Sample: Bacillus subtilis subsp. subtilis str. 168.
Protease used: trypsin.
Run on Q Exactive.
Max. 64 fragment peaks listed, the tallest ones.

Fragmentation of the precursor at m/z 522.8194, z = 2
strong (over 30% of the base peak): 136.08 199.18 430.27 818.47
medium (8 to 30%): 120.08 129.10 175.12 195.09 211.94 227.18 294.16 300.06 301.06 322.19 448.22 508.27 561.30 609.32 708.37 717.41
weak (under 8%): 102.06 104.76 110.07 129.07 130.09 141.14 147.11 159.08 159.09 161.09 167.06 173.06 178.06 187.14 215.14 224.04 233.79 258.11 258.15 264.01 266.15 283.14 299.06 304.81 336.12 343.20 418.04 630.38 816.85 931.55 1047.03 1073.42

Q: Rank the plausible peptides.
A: LITSSLPSVK
How sure: 0.99
Other contenders: n/a

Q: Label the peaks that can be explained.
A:
y1 147.11
y4 430.27
y6 630.38
y7 717.41
y8 818.47
y9 931.55
b2 227.18
y1-H2O 129.10
y1-NH3 130.09
a2 199.18
internal-IT-CO 187.14
internal-IT 215.14

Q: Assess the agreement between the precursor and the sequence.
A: The mass error is +1.5 ppm, as the calculated m/z is 522.8186.

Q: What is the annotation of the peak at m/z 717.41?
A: The identity of the m/z 717.41 peak is y7: the last 7 residues (SSLPSVK), charge 1+.

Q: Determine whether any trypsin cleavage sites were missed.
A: Zero.

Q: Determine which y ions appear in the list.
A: y1, y4, y6, y7, y8 and y9.